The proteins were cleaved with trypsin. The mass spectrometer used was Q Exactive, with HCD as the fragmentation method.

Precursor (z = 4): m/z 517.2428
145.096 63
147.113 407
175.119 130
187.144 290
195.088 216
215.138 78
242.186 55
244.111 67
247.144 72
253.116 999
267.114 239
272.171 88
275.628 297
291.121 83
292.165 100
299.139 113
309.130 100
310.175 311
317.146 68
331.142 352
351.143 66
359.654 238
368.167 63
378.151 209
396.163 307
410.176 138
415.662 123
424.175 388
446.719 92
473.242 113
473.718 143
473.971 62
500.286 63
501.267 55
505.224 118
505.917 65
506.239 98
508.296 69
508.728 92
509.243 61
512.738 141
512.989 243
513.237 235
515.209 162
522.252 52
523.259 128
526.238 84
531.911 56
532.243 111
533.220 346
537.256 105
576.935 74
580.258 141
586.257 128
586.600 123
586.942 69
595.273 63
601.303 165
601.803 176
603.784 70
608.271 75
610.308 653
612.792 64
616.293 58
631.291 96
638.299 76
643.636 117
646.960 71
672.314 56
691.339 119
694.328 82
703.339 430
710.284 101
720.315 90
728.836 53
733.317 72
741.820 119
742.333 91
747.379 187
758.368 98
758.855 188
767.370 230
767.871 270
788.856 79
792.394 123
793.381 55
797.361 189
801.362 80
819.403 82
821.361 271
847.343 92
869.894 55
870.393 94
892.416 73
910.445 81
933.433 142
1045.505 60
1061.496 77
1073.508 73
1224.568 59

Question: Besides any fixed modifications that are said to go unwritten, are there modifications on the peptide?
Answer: No, there is none to report.

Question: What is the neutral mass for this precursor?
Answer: With 1.00728 as the proton mass, (m/z − 1.00728) × 4 = 2064.942 Da.

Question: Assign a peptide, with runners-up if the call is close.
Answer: HGNSHQGEPRDYSKYYK
ID confidence: 99%

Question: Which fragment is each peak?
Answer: 147.11 = y(1)+ | 195.09 = b(2)+ | 267.11 = b(5)++ | 291.12 = b(3)-H2O+ | 292.17 = y(2)-H2O+ | 309.13 = b(3)+ | 310.18 = y(2)+ | 331.14 = b(6)++ | 351.14 = b(7)-NH3++ | 359.65 = b(7)++ | 368.17 = a(4)+ | 378.15 = b(4)-H2O+ | 396.16 = b(4)+ | 410.18 = internal-SHQG | 415.66 = b(8)-NH3++ | 424.18 = b(8)++ | 473.24 = y(3)+ | 505.22 = a(5)+ | 512.74 = parent-H2O++++ | 512.99 = parent-NH3++++ | 513.24 = parent-NH3++++ isotope | 515.21 = b(5)-H2O+ | 531.91 = b(14)+++ | 533.22 = b(5)+ | 601.30 = y(9)-H2O++ | 601.80 = y(9)-H2O++ isotope | 608.27 = b(11)++ | 610.31 = y(9)++ | 643.64 = y(16)+++ | 694.33 = y(11)-H2O++ | 703.34 = y(11)++ | 733.32 = b(13)++ | 747.38 = internal-PRDYSK | 758.37 = y(12)-H2O++ | 758.86 = y(12)-NH3++ | 767.37 = y(12)++ | 767.87 = y(12)++ isotope | 797.36 = b(14)++ | 847.34 = b(8)+ | 869.89 = b(15)-H2O++ | 870.39 = b(15)-H2O++ isotope

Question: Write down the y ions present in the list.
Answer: y1, y2, y3, y9, y11, y12 and y16.

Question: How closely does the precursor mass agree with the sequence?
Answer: Since the calculated m/z is 517.2423, the error works out to +0.9 ppm.